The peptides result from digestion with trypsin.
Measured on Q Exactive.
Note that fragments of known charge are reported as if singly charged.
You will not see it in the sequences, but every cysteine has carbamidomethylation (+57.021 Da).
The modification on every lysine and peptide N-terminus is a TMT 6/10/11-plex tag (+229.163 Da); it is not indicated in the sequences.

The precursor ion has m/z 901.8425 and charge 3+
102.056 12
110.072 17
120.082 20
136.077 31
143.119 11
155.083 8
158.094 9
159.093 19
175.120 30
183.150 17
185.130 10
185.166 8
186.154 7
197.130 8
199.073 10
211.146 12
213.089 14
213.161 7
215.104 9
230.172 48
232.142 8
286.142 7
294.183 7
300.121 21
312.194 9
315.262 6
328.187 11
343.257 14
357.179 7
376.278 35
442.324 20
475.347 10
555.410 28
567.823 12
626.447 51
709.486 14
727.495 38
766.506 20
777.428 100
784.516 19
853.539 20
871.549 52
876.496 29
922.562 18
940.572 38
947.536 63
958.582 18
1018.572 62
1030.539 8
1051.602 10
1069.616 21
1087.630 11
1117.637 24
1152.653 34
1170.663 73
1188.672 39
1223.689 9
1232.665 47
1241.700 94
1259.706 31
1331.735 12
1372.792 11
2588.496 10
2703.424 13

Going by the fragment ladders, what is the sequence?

The precursor has m/z 901.8425 and charge 3+, which gives a neutral mass of 2702.506 Da.

y ladder, starting at 19.018 for water plus a proton, read from the C-terminus:
y1 175.120: +156.102 = R
y2 232.142: +57.022 = G
y ion 777.428: +545.286 = residues left unassigned
y ion 876.496: +99.068 = V
y ion 947.536: +71.040 = A
y ion 1018.572: +71.036 = A
y ion 1117.637: +99.065 = V
y ion 1232.665: +115.028 = D
y ion 1331.735: +99.070 = V
From: last y ion; to: whole peptide (MH+); difference: 1371.78 = residues left unassigned

We read the b series from the N-terminus, starting from a proton (1.007):
b1 343.257: +342.250 = L/I with the terminal +229.16
b2 442.324: +99.067 = V
b3 555.410: +113.086 = L/I
b4 626.447: +71.037 = A
b5 727.495: +101.048 = T
b6 784.516: +57.021 = G
b7 871.549: +87.033 = S
b8 958.582: +87.033 = S
b9 1087.630: +129.048 = E
b10 1188.672: +101.042 = T
b11 1259.706: +71.034 = A
b12 1372.792: +113.086 = L/I

Reading, N- to C-terminus: LVLATGSSETALVDVAAV[545.286 Da]GR (unresolved stretches are given as masses). L = Leu or Ile.

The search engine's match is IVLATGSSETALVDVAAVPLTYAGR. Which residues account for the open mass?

545.286 Da is PLTYA, whose residues add up to 545.285.
Whole peptide: calculated 2702.506 Da, measured 2702.506.

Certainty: secure
Ion assignments: y7 at 777.428; b11-H2O at 1241.700; b10-H2O at 1170.663; y9 at 947.536; y10 at 1018.572; b7 at 871.549; b4 at 626.447; tag ion at 230.172; y12 at 1232.665; b10 at 1188.672; b8-H2O at 940.572; b5 at 727.495; imm(Y) at 136.077; b11 at 1259.706; y1 at 175.120; y8 at 876.496; b3 at 555.410; y11 at 1117.637; b9-H2O at 1069.616; b6-H2O at 766.506; b7-H2O at 853.539; b2 at 442.324; b6 at 784.516; b8 at 958.582; int PL-CO at 183.150; b1 at 343.257; b5-H2O at 709.486; int PL at 211.146; y13 at 1331.735; imm(E) at 102.056; int LVD at 328.187; b9 at 1087.630; b12 at 1372.792; int LA at 185.130; y1-NH3 at 158.094; int VD at 215.104; int PLT at 312.194; y2 at 232.142; y21-H2O++ at 1030.539; int VL-CO at 185.166; int VP at 197.130; int PLT-H2O at 294.183; int DVA at 286.142; int VL at 213.161; int DVAA at 357.179; a1 at 315.262